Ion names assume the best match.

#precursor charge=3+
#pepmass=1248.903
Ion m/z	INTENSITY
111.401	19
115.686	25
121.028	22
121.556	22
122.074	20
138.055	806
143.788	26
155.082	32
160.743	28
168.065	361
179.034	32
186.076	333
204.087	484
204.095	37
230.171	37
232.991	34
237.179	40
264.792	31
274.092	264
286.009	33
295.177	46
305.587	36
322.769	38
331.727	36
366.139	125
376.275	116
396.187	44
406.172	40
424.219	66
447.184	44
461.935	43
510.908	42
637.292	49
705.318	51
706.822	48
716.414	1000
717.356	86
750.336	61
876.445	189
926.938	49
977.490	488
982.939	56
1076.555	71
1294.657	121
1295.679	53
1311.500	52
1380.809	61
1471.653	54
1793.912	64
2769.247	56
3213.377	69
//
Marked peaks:
230.171 tag ion
716.414 b_4
876.445 b_5
Peptide: [+229.1629]-GLC[+57.0215]RC[+57.0215]RWSHAVC[+57.0215]GTDGHT[+79.9663]YANVC[+57.0215]ALQAASR at M+1 (prob. 15%) or [+229.1629]-GLC[+57.0215]RC[+57.0215]RWSHAVC[+57.0215]GT[+79.9663]DGHTYANVC[+57.0215]ALQAASR at M+1 (prob. 15%) or [+229.1629]-GLC[+57.0215]RC[+57.0215]RWS[+79.9663]HAVC[+57.0215]GTDGHTYANVC[+57.0215]ALQAASR at M+1 (prob. 15%) or [+229.1629]-LIDRT[+79.9663]NANFLVWPPC[+57.0215]VEVQRC[+57.0215]SGC[+57.0215]C[+57.0215]NNR (prob. 10%)

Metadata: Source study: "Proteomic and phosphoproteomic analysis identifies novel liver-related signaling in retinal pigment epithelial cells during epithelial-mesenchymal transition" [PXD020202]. Sample species: Homo sapiens. Sample conditions: strain: hiPSC-derived retinal pigment epithelium (from IMR-90 fibroblast iPSCs); material: cells. enzyme=trypsin. Spectra were acquired on Q Exactive. Processing: isotope clusters collapsed and converted to charge 1; other peaks left as measured.